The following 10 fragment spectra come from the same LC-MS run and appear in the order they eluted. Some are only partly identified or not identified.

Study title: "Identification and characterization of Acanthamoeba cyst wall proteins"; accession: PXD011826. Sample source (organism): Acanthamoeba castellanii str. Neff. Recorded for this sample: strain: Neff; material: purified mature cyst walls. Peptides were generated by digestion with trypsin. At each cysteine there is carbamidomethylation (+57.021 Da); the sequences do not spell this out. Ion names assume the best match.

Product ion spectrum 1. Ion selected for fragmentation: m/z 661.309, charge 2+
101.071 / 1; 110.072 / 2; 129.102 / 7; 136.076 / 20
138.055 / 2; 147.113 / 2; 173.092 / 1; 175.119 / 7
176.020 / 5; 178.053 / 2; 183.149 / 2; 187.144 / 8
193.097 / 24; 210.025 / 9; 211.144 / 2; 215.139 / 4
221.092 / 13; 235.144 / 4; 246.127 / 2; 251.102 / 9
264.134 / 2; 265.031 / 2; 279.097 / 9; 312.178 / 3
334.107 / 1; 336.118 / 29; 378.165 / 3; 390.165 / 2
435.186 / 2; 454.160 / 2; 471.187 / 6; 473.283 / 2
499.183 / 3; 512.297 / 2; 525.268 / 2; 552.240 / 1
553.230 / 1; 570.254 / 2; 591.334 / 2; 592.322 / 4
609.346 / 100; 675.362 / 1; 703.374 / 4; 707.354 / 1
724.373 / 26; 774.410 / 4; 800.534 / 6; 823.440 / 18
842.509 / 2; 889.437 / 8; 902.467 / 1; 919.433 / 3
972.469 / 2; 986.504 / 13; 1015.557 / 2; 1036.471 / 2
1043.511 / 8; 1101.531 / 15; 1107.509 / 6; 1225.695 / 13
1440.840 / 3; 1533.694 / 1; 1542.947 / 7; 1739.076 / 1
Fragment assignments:
ion	m/z
y1+	175.119
y2+	312.178
y4+	512.297
y5+	609.346
y6+	724.373
y7+	823.440
y8+	986.504
y9+	1101.531
b2+	221.092
b3+	336.118
b4+	499.183
y5-H2O+	591.334
y5-NH3+	592.322
a2+	193.097
a4+	471.187
int. YD-CO	251.102
int. YD	279.097
int. DYV	378.165
H immonium	110.072
Y immonium	136.076
Suggested sequence: GYDYVDPSLHR, 90%

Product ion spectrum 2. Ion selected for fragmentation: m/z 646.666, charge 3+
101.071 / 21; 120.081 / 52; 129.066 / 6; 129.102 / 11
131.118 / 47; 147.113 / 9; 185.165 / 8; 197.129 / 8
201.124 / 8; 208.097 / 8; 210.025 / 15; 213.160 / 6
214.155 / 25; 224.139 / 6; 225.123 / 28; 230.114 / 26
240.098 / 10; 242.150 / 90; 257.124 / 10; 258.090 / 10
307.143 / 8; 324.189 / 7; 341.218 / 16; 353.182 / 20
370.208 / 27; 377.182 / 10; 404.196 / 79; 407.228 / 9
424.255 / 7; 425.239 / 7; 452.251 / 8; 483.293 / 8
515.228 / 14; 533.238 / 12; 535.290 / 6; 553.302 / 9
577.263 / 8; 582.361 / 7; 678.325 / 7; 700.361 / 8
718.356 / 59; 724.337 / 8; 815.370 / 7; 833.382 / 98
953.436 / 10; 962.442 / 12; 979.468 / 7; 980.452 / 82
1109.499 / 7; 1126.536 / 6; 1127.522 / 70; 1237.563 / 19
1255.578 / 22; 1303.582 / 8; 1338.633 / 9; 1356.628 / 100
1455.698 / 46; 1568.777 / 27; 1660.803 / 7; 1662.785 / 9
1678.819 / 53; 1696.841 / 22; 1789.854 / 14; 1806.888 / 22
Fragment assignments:
ion	m/z
y1+	147.113
y2+	307.143
y3+	404.196
y4+	533.238
y6+	718.356
y7+	833.382
y8+	980.452
y9+	1127.522
y10+	1255.578
y11+	1356.628
y12+	1455.698
y13+	1568.777
y14+	1696.841
b2+	242.150
b3+	370.208
b4+	483.293
b5+	582.361
y1-H2O+	129.102
y4-H2O+	515.228
y7-H2O+	815.370
y8-H2O+	962.442
y9-H2O+	1109.499
y10-H2O+	1237.563
y14-H2O+	1678.819
y15-H2O+	1806.888
b2-H2O+	224.139
b2-NH3+	225.123
b3-NH3+	353.182
a2+	214.155
int. LV-CO	185.165
int. VT	201.124
int. LV	213.160
int. TQ	230.114
int. QQ	257.124
int. PC	258.090
int. QLV	341.218
int. TQF	377.182
Q immonium	101.071
F immonium	120.081
Suggested sequence: IQQLVTQFFN[Deamidated]GKEPCK, 99%

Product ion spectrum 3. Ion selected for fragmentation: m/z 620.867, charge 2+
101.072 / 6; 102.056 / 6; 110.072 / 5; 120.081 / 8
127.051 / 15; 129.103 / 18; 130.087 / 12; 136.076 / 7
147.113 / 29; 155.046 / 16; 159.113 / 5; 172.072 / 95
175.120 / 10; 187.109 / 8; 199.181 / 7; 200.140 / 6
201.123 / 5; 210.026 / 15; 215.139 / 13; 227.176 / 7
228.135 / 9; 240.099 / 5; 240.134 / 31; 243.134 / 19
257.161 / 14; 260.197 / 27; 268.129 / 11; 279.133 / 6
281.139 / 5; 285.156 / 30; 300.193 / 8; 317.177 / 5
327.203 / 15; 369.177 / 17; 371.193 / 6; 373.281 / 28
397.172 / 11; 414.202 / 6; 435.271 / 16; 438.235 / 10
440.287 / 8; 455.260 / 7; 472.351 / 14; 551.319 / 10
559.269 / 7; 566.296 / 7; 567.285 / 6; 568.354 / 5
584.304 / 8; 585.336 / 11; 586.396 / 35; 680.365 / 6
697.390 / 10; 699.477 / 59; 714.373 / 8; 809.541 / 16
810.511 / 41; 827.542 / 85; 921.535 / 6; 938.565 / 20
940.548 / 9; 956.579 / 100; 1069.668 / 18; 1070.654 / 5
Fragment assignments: no ion series assigned
Suggested sequence: none found

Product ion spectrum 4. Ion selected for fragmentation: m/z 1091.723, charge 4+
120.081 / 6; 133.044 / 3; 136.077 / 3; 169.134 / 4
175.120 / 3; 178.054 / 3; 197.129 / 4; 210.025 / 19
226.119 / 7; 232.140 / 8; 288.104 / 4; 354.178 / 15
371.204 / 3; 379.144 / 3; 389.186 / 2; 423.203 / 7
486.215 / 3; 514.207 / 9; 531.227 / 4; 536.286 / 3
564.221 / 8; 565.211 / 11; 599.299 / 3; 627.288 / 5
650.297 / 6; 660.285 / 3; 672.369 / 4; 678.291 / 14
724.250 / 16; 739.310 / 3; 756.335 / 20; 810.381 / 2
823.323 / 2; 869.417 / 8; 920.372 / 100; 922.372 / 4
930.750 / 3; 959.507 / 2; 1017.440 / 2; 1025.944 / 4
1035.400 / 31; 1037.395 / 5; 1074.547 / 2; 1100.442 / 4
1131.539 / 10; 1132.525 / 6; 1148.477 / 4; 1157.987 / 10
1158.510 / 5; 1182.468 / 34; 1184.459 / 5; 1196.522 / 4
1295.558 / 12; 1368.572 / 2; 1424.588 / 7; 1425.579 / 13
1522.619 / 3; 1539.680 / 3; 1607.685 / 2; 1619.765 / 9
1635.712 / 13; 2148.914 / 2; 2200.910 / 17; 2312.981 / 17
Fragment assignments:
ion	m/z
y1+	175.120
y2+	232.140
y5+	564.221
y6+	724.250
y7+	823.323
y8+	920.372
y9+	1035.400
y10+	1182.468
y11+	1295.558
y12+	1424.588
y17++	1025.944
b5+	565.211
b6+	678.291
b20++	1100.442
b21+	2312.981
y17-NH3++	1017.440
b6-H2O+	660.285
b21-NH3++	1148.477
b22-H2O++	1196.522
a6+	650.297
int. PV-CO	169.134
int. PV	197.129
int. PQ	226.119
int. PQQ	354.178
int. FCA	379.144
int. PQQC	514.207
int. QCIE	531.227
int. PQQCI	627.288
int. PQQCIE	756.335
F immonium	120.081
C(cam) immonium	133.044
y12+ isotope	1425.579
Suggested sequence: GEFCALPLGM[Oxidation]CGEDRGTCTAIPQQCIEIFDPVCGCDGR picked at isotope +1, 90%

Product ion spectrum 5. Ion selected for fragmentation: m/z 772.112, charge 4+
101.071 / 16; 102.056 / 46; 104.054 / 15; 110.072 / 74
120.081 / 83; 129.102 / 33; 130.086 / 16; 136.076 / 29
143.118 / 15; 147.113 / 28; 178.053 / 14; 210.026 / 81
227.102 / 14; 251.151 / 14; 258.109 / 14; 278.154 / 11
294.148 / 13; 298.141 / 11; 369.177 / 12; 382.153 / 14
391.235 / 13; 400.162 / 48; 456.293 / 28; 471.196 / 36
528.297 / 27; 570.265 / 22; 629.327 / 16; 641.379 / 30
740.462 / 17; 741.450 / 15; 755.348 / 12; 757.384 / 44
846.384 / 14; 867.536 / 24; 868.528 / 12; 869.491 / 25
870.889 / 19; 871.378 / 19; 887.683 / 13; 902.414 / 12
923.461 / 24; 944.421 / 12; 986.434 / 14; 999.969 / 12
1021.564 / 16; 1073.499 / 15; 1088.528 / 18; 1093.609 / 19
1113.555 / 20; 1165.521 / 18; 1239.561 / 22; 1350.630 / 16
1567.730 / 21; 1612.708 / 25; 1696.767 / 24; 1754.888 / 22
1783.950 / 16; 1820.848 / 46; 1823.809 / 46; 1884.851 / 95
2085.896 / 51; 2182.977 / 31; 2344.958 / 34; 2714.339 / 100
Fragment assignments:
ion	m/z
y1+	147.113
y2+	278.154
y3+	391.235
y4+	528.297
y5+	641.379
y6+	740.462
y7+	869.491
y9+	1113.555
b3+	400.162
b4+	471.196
b5+	570.265
b7+	755.348
b8+	902.414
b11+	1350.630
b13+	1612.708
b14++	870.889
b17+	2085.896
y1-H2O+	129.102
y1-NH3+	130.086
b3-H2O+	382.153
b4-H2O++	227.102
b7-H2O++	369.177
b15-H2O+	1823.809
int. LH	251.151
Q immonium	101.071
E immonium	102.056
M immonium	104.054
H immonium	110.072
F immonium	120.081
Y immonium	136.076
Suggested sequence: DFHAVGQFYERFDQTEDEEVLHLMK picked at isotope +2, 98%

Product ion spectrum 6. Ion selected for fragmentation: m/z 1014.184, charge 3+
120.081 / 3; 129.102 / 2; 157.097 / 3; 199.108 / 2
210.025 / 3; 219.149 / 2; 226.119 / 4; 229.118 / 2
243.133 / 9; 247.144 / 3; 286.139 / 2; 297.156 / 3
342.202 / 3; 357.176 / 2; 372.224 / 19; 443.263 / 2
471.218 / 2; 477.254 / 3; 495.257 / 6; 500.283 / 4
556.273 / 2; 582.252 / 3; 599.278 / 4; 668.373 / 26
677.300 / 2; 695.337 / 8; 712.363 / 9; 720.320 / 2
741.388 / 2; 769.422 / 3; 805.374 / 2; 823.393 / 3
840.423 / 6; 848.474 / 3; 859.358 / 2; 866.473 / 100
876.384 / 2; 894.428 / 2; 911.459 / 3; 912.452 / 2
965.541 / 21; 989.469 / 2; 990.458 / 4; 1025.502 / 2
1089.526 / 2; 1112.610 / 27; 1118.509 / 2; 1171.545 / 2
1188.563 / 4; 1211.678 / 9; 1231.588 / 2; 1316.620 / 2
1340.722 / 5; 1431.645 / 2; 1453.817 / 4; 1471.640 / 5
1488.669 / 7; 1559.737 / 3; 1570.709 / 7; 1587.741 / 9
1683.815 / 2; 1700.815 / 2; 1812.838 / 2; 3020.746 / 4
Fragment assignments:
ion	m/z
y3+	372.224
y4+	443.263
y5+	500.283
y7+	668.373
y8+	769.422
y9+	866.473
y10+	965.541
y11+	1112.610
y12+	1211.678
y13+	1340.722
y14+	1453.817
b2+	157.097
b3+	286.139
b4+	357.176
b5+	471.218
b6+	599.278
b7+	712.363
b8+	840.423
b9+	911.459
b10+	1025.502
b11+	1188.563
b12+	1316.620
b13+	1431.645
b14+	1488.669
b15+	1587.741
b16+	1700.815
b6-NH3+	582.252
b7-NH3+	695.337
b8-NH3+	823.393
b9-NH3+	894.428
b11-NH3+	1171.545
b14-NH3+	1471.640
b15-NH3+	1570.709
b17-NH3+	1812.838
a2+	129.102
a15+	1559.737
int. PT	199.108
int. VF-CO	219.149
int. PQ	226.119
int. VE	229.118
int. LE	243.133
int. VF	247.144
int. APQ	297.156
int. VLE	342.202
int. PTPAGA	495.257
F immonium	120.081
Suggested sequence: GVEANQIQANYQDGVLEVFVPTPAGAPQK, 75%

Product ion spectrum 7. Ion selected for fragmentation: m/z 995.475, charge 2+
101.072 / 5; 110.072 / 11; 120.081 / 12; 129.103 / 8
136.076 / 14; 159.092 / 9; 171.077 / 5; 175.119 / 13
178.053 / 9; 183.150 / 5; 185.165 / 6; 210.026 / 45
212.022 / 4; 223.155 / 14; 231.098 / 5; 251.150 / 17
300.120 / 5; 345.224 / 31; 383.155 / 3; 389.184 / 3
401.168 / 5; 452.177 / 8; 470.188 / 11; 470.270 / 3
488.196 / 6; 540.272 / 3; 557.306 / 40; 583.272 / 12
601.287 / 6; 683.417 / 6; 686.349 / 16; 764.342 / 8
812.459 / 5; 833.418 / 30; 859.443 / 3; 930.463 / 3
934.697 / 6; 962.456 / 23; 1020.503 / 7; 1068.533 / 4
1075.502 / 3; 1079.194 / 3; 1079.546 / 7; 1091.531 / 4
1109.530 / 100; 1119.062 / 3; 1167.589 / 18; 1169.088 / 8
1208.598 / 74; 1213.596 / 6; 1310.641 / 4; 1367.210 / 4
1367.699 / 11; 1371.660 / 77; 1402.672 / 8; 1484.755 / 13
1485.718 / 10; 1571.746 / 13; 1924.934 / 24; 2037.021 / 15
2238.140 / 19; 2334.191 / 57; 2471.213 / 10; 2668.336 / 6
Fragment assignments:
ion	m/z
y1+	175.119
y3+	345.224
y5+	557.306
y6+	686.349
y7+	833.418
y8+	962.456
y9+	1109.530
y10+	1208.598
y11+	1371.660
y12+	1484.755
b2+	231.098
b3-H2O+	300.120
b4-H2O+	401.168
b5-H2O+	488.196
b6-H2O+	601.287
b7-H2O+	764.342
F immonium	120.081
Y immonium	136.076
Suggested sequence: ETSTSLYVFEFEPN[Deamidated]GLR, 98%

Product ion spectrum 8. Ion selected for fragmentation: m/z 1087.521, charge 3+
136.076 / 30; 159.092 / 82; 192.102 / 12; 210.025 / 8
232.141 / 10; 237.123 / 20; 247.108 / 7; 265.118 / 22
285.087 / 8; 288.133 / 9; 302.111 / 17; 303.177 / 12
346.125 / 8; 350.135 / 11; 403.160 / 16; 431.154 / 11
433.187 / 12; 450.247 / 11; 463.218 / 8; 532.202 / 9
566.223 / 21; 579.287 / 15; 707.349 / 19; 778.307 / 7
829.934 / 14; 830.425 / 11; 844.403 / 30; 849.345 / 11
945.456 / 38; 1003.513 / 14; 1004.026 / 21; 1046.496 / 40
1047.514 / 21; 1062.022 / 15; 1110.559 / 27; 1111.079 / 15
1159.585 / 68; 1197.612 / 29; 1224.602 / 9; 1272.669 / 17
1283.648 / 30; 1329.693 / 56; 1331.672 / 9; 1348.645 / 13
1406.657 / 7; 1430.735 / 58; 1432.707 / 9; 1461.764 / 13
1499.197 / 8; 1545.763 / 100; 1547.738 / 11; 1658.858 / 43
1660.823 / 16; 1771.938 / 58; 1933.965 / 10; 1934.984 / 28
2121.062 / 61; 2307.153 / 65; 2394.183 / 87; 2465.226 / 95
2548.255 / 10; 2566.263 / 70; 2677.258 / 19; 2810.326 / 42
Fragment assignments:
ion	m/z
y2+	232.141
y3+	303.177
y4+	450.247
y5+	579.287
y6+	707.349
y7+	844.403
y8+	945.456
y9+	1046.496
y10+	1159.585
y11+	1272.669
y12+	1329.693
y13+	1430.735
y14+	1545.763
y15+	1658.858
y15++	829.934
y16+	1771.938
y17+	1934.984
y18++	1003.513
y19+	2121.062
y20++	1110.559
y21+	2307.153
y22+	2394.183
y22++	1197.612
y23+	2465.226
y24+	2566.263
y24++	1283.648
b2+	265.118
b4+	566.223
b25+	2810.326
y23-NH3++	1224.602
y24-H2O+	2548.255
b2-H2O+	247.108
b3-H2O+	433.187
b6-NH3+	778.307
b7-NH3+	849.345
a2+	237.123
int. TW	288.133
int. WD	302.111
int. DAY	350.135
int. TWD	403.160
int. DAYI	463.218
Y immonium	136.076
W immonium	159.092
Suggested sequence: YTWDQTASSVDAYIIDTGILTTHQEFAGR picked at isotope +1, 60% / YTWDQ[Deamidated]TASSVDAYIIDTGILTTHQEFAGR, 40%

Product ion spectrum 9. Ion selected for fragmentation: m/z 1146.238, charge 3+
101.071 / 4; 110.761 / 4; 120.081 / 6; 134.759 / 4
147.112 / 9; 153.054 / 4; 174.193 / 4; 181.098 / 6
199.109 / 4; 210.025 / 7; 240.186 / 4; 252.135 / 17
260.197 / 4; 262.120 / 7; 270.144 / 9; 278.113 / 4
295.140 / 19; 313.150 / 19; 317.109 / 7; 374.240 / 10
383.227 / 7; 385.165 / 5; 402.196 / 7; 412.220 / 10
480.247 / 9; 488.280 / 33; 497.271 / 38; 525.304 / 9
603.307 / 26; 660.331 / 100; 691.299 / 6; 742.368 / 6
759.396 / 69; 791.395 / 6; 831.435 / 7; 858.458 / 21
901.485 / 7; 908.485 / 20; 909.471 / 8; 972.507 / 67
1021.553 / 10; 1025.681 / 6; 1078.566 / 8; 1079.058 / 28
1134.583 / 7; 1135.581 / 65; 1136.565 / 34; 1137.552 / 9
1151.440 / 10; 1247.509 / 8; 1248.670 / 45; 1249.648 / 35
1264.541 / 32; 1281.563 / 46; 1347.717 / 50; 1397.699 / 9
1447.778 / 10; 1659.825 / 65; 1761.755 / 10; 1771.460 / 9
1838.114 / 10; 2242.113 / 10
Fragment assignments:
ion	m/z
y1+	147.112
y2+	260.197
y3+	374.240
y4+	488.280
y5+	603.307
y6+	660.331
y7+	759.396
y8+	858.458
y9+	972.507
y10+	1135.581
y11+	1248.670
y12+	1347.717
y20++	1078.566
b4+	317.109
b7+	691.299
b12+	1281.563
y7-NH3+	742.368
b12-NH3+	1264.541
int. PT-H2O	181.098
int. PT	199.109
int. PTA-H2O	252.135
int. NF	262.120
int. PTA	270.144
int. YN	278.113
int. PSQ-H2O	295.140
int. PSQ	313.150
int. IPTA	383.227
int. LNPS	412.220
int. PTALN	497.271
int. PSQVI	525.304
Q immonium	101.071
F immonium	120.081
Suggested sequence: GSGDINFSNFEIPTALNPSQVIYNVVGN[Deamidated]NNIK, 90%

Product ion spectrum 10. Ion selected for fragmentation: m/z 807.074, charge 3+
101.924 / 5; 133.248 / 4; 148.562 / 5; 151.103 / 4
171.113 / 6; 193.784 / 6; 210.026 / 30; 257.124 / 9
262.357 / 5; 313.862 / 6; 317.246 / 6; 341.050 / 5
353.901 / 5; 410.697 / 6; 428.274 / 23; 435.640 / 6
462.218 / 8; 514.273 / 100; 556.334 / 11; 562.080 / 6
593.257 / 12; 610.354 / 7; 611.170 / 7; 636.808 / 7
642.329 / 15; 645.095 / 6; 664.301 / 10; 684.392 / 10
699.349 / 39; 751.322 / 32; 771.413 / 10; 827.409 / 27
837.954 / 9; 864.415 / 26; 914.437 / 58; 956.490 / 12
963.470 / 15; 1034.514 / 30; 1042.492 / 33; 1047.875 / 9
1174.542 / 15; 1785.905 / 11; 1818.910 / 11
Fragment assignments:
ion	m/z
y4+	462.218
y5+	593.257
y6+	664.301
y7+	751.322
y8+	864.415
y9+	963.470
y10+	1034.514
b10+	1042.492
Suggested sequence: IKDAVEN[Deamidated]GVDMIVAVLSAMGEEK, 90%